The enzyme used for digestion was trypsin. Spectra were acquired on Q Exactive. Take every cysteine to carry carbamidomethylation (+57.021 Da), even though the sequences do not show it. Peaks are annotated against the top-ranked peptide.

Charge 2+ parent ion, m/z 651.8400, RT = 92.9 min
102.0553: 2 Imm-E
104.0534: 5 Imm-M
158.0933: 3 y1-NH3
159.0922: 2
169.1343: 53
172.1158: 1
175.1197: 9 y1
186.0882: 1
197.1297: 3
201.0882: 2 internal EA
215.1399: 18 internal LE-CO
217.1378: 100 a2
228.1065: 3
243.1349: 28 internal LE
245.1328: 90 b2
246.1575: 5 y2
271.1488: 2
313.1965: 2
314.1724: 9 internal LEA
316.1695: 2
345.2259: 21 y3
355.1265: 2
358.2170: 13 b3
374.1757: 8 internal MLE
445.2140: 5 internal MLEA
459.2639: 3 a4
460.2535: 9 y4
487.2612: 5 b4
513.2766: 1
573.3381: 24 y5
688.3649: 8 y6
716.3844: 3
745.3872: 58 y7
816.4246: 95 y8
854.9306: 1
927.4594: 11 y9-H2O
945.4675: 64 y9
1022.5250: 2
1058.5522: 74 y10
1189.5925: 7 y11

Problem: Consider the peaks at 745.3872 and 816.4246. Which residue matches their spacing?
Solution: The observed gap, 71.0374, agrees with the residue mass of alanine (A), 71.0371.

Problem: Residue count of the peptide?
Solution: Peptide length = 12 residues.

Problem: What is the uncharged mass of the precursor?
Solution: It comes to 1301.665 Da, via (m/z − 1.00728) × 2.

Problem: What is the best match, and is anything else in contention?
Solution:
  LMLEAGDIDVAR (confidence 99%)